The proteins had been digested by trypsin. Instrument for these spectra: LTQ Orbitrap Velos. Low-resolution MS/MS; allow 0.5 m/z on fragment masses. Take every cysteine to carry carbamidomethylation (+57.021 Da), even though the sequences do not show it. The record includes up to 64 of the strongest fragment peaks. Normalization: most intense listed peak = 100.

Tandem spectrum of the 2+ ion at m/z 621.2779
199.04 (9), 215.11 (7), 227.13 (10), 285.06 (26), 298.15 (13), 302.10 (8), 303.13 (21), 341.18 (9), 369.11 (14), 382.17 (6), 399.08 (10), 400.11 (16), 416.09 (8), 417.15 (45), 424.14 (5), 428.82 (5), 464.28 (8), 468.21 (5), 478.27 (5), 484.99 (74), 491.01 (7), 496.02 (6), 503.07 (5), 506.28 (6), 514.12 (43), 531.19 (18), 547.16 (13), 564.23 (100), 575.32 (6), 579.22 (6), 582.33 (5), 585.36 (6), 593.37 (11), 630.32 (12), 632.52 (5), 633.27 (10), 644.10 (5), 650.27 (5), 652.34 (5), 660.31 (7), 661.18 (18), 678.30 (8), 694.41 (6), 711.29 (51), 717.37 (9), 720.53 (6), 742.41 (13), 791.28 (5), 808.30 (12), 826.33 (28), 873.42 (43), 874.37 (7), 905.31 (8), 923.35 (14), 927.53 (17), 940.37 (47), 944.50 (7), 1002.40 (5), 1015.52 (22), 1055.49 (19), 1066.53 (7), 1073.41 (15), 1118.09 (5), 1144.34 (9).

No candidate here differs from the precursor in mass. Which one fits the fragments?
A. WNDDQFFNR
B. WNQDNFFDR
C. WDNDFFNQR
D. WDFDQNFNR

WDNDFFNQR, candidate C. Match counts for b and y ions: 5 for A, 2 for B, 11 for C and 5 for D.

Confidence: 99%
Peak annotations:
303.13	y2 +QR
417.15	y3 +N
564.23	y4 +F
711.29	y5 +F
826.33	y6 +D
940.37	y7 +N
1055.49	y8 +D
302.10	b2 +WD
416.09	b3 +N
531.19	b4 +D
678.30	b5 +F
400.11	y3-NH3
547.16	y4-NH3
923.35	y7-NH3
399.08	b3-NH3
514.12	b4-NH3
660.31	b5-H2O
661.18	b5-NH3
503.07	a4
650.27	a5
285.06	y2-H2O or b2-NH3
808.30	y6-H2O or b6-NH3